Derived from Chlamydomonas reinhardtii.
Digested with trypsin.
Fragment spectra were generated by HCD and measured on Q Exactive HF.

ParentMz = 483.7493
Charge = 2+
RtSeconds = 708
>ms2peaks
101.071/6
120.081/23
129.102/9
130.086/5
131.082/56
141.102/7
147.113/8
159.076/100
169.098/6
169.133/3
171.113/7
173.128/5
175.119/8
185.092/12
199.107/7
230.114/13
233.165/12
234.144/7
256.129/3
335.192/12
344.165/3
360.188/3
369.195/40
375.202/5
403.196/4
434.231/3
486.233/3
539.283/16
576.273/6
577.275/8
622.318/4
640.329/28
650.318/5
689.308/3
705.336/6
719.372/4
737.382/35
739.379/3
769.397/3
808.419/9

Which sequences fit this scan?
SAAPTGFTSK (prob. 0.99)

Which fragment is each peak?
147.113: y1
234.144: y2
335.192: y3
539.283: y5
640.329: y6
737.382: y7
369.195: y7++
808.419: y8
159.076: b2
230.114: b3
129.102: y1-H2O
130.086: y1-NH3
622.318: y6-H2O
719.372: y7-H2O
360.188: y7-H2O++
131.082: a2
141.102: int AP-CO
169.098: int AP
171.113: int PT-CO
199.107: int PT
256.129: int PTG
403.196: int PTGF
120.081: immonium F

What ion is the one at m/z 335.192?
m/z 335.192: y3, the last 3 residues (TSK), charge 1+.